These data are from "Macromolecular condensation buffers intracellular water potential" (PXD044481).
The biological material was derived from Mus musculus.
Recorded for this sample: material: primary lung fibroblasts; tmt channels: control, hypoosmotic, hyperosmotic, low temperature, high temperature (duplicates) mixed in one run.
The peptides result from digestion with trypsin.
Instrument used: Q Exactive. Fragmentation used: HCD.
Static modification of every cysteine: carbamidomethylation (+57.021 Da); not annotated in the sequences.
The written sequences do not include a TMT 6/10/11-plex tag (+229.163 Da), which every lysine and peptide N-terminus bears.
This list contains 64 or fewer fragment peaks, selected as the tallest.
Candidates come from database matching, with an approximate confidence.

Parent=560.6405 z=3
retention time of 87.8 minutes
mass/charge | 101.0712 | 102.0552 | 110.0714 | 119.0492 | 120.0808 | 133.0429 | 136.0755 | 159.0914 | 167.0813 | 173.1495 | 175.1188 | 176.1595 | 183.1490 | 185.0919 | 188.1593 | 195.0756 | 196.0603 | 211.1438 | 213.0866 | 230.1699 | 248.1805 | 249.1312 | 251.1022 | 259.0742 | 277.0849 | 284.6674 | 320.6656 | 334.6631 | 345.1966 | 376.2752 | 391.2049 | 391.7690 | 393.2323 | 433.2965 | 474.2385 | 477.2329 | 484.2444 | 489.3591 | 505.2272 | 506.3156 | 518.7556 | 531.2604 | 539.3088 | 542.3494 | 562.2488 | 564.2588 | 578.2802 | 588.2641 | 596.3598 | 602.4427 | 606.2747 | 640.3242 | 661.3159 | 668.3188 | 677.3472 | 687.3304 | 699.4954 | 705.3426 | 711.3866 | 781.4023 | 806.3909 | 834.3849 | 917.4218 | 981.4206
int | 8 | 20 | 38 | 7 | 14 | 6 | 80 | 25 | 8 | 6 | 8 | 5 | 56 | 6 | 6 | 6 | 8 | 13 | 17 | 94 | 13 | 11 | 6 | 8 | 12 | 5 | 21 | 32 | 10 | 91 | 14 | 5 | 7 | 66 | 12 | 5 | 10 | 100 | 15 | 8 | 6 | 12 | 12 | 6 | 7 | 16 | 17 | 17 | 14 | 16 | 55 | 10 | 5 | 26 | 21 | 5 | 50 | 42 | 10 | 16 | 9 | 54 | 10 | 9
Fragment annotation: immonium E at 102.0552; immonium C(cam) at 133.0429; tag ion at 230.1699; b1 at 345.1966; y1 at 376.2752; a2 at 477.2329; y2 at 489.3591; b2 at 505.2272; precursor-CH4SO 3+ at 539.3088; a3 at 578.2802; b3-H2O at 588.2641; y3 at 602.4427; b3 at 606.2747; a4 at 677.3472; b4-H2O at 687.3304; y4 at 699.4954; b4 at 705.3426; a5 at 806.3909; b5 at 834.3849; b6-CH4SO at 917.4218; b6 at 981.4206
Match: DCTVEM[Oxidation]PILK
Match confidence: 99%
Lower-ranked matches: none found
PTMs: oxidation on M6
Calculated mass: 1678.9040 Da
Matched intensity: 50%
Backbone bonds with an ion: 9 of 9
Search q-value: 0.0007
Precursor neutral mass: 1678.900 Da
Order taken from the database: none
Likely also present: EDGHLWCATTQDYGK [z=4] - y2 at 433.2965; b2 at 474.2385; b3 at 531.2604; y3 at 596.3598; b4 at 668.3188; y4 at 711.3866; b5 at 781.4023